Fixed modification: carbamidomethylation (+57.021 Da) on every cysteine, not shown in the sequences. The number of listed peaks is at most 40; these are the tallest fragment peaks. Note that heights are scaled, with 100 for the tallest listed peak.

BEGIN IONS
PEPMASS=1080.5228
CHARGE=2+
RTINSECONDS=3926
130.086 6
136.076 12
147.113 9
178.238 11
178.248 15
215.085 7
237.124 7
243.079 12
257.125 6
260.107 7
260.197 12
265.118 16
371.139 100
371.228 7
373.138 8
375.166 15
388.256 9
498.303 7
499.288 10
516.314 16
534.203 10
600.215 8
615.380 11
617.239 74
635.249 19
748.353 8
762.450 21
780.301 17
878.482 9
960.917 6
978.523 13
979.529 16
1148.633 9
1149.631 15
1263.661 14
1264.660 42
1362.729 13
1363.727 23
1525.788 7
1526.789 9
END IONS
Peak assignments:
* 371.139 = b3
* 617.239 = b5-H2O
* 762.450 = y6
* 635.249 = b5
* 780.301 = b6-H2O
* 516.314 = y4
* 265.118 = int(YT)
* 1263.661 = y11
* 1362.729 = y12
* 978.523 = y8
* 136.076 = immonium Y
* 260.197 = y2
* 243.079 = b2
* 615.380 = y5
* 534.203 = b4
* 499.288 = y4-NH3
* 388.256 = y3
* 147.113 = y1
* 1526.789 = y13 isotope
* 1148.633 = y10
* 237.124 = int(YT-CO)
* 215.085 = a2
* 498.303 = y4-H2O
* 371.228 = y3-NH3
* 260.107 = int(MQ)
* 1525.788 = y13
* 130.086 = y1-NH3
* 257.125 = int(QQ)
Peptide: (pyro)-QMQYTYVDGLTDFVQQLK
Certainty: firm, 99%
Runners-up: none
Modifications: cyclisation to pyroglutamate on the N-terminus
Molecular formula: C98H146N22O31S
Theoretical neutral mass: 2159.0245 Da
Mass error: +3.0 ppm
Precursor neutral mass: 2159.031 Da
Residues the ladder does not order: Q1-M2, G9-L10, T11-D12

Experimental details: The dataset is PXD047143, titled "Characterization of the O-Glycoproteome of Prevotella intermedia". Taxonomy: Prevotella intermedia ATCC 25611 = DSM 20706. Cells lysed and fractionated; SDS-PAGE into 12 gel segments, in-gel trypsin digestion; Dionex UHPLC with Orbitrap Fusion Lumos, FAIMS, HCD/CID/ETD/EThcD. Experimental condition: strain: ATCC 25611. Digest: trypsin. Precursors were fragmented using HCD; instrument: Orbitrap Fusion Lumos.